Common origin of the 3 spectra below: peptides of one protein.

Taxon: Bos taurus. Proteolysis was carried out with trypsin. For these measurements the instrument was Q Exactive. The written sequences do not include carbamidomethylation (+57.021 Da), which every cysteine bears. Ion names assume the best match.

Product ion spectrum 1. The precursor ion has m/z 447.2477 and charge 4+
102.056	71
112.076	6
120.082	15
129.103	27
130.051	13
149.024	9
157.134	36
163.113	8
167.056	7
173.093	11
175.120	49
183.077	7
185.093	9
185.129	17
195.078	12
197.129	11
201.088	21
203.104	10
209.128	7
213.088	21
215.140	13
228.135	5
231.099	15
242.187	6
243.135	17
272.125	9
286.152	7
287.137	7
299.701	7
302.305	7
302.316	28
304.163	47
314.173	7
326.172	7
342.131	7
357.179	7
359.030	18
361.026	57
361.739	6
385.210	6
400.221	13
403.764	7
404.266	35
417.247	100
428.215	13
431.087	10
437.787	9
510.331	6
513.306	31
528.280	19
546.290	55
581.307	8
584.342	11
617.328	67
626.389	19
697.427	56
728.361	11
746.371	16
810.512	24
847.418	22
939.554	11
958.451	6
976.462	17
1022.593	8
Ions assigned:
y1 +R: 175.120
y2 +E: 304.163
y3 +L: 417.247
y3(2+): 209.128
y4 +E: 546.290
y5 +A: 617.328
y6 +E: 746.371
y7 +T: 847.418
y8 +E: 976.462
b2 +LK: 242.187
b5 +AEA: 513.306
b6 +L: 626.389
b7 +A: 697.427
b8 +I: 810.512
b9 +E: 939.554
y2-18: 286.152
y2-17: 287.137
y3-17: 400.221
y4-18: 528.280
y6-18: 728.361
y8-18: 958.451
b10-18: 1022.593
internal-AL-28: 157.134
internal-AE-28: 173.093
internal-AE-18: 183.077
internal-AL: 185.129
internal-AE: 201.088
internal-ET-28: 203.104
internal-ET-18: 213.088
internal-IE-28: 215.140
internal-ET: 231.099
internal-IE: 243.135
internal-AEA: 272.125
internal-EAL: 314.173
internal-AEAL: 385.210
imm E: 102.056
Proposed peptides:
- LKAEALAIETEAELER 99%

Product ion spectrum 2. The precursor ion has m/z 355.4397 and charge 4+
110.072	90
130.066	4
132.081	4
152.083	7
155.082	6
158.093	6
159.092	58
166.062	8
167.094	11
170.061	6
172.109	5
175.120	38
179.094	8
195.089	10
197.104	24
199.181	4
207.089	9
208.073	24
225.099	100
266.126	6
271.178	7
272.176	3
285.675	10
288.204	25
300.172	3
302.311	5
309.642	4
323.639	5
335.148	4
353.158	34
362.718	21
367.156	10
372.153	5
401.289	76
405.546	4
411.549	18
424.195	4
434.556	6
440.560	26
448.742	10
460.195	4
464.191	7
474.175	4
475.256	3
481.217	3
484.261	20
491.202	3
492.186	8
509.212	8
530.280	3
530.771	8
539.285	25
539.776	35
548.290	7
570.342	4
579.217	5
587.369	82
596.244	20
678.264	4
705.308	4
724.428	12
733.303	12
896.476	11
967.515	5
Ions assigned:
y1 +R: 175.120
y2 +I: 288.204
y3 +L: 401.289
y4 +W: 587.369
y5 +H: 724.428
y5(2+): 362.718
y7 +GD: 896.476
y7(2+): 448.742
y8 +A: 967.515
y8(2+): 484.261
y9(2+) +Q: 548.290
y10(3+) +H: 411.549
y11(3+) +S: 440.560
y1-17: 158.093
y2-17: 271.178
y4-17: 570.342
y4-17(2+): 285.675
y8-18(2+): 475.256
y9-18(2+): 539.285
y9-17(2+): 539.776
internal-SH-28: 197.104
internal-SH-18: 207.089
internal-SH: 225.099
internal-HQ: 266.126
internal-WL-28: 272.176
internal-WL: 300.172
internal-SHQ-18: 335.148
internal-SHQ: 353.158
internal-QAGD: 372.153
internal-SHQA: 424.195
imm H: 110.072
imm W: 159.092
Proposed peptides:
- VSHQAGDHWLIR 99%

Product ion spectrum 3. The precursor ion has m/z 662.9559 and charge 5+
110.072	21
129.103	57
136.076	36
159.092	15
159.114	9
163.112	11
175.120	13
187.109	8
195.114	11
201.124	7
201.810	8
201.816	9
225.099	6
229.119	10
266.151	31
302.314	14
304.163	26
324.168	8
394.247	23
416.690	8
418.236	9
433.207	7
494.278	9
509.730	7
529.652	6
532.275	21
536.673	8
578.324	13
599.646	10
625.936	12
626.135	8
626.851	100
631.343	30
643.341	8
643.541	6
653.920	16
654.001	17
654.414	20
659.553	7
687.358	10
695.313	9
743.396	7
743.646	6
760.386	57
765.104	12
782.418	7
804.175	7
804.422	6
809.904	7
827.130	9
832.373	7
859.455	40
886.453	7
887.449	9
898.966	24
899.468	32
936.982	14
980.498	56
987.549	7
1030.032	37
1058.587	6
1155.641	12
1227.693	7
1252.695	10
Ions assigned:
y1 +R: 175.120
y2 +E: 304.163
y3 +E: 433.207
y4 +V: 532.275
y5 +V: 631.343
y6 +E: 760.386
y7 +V: 859.455
y8 +K: 987.549
y8(2+): 494.278
y9 +A: 1058.587
y10 +P: 1155.641
y10(2+): 578.324
y11 +P: 1252.695
y11(2+): 626.851
y11(3+): 418.236
y20(3+): 765.104
y21(3+) +W: 827.130
b2 +VS: 187.109
b3 +H: 324.168
b7: 695.313
b8 +H: 832.373
b8(2+): 416.690
b9(2+) +W: 509.730
b16(2+): 898.966
b16(3+): 599.646
b17(2+) +Y: 980.498
b17(3+): 654.001
b18(2+) +V: 1030.032
a2: 159.114
precursor-17(5+): 659.553
internal-PP: 195.114
internal-VE-28: 201.124
internal-SH: 225.099
internal-VE: 229.119
internal-PPA: 266.151
internal-PPAK: 394.247
imm H: 110.072
imm Y: 136.076
imm W: 159.092
b16(2+) isotope: 899.468
Proposed peptides:
- VSHQAGDHWLIRGPLEYVPPAKVEVVEER 99%

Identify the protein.
Major vault protein (MVP, Q3SYU9).

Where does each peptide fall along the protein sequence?
VSHQAGDHWLIR (349-360), VSHQAGDHWLIRGPLEYVPPAKVEVVEER (349-377), LKAEALAIETEAELER (746-761).

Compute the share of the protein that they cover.
45/890 residues (5%).